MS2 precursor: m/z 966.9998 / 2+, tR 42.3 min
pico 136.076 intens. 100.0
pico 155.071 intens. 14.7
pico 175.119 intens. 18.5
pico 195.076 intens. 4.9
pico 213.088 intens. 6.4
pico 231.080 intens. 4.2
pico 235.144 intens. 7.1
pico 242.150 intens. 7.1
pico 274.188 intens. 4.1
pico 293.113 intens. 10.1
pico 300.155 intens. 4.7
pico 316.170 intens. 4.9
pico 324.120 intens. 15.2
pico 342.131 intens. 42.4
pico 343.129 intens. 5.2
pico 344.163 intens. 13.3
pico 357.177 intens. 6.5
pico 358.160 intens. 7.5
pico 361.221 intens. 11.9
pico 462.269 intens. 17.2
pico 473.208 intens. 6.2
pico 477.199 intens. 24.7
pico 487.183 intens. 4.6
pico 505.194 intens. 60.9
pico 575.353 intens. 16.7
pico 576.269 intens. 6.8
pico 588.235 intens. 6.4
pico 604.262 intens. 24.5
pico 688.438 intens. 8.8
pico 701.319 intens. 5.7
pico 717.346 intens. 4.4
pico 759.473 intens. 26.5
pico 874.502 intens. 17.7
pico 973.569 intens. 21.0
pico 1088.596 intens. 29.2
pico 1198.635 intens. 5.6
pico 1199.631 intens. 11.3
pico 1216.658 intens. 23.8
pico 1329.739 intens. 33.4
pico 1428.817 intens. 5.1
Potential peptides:
1) [Gln->pyro-Glu]-QTEYVLQDVDALLTSVR | 99%
Backbone bonds with an ion: 15 of 16; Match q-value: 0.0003; Neutral mass: 1931.985 Da
Labelled peaks: 136.076 [Y immonium], 175.119 [y1], 195.076 [b2-H2O], 213.088 [b2], 242.150 [internal LQ], 274.188 [y2], 293.113 [internal EY], 300.155 [internal DAL], 324.120 [b3-H2O], 342.131 [b3], 357.177 [internal LQD], 361.221 [y3], 462.269 [y4], 477.199 [a4], 487.183 [b4-H2O], 505.194 [b4], 575.353 [y5], 576.269 [a5], 604.262 [b5], 688.438 [y6], 717.346 [b6], 759.473 [y7], 874.502 [y8], 973.569 [y9], 1088.596 [y10], 1198.635 [y11-H2O], 1199.631 [y11-NH3], 1216.658 [y11], 1329.739 [y12], 1428.817 [y13]

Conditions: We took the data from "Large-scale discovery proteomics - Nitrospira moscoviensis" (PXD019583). The sample was sourced from Nitrospira moscoviensis. The sample: strain: M-1; genome: NZ_CP011801.1; material: cells; medium: NOB mineral salts medium with nitrite; setting: membrane bioreactor, steady state; extract: membrane protein fraction (DDM solubilised). Enzyme used for proteolysis: trypsin. Instrument | Q Exactive.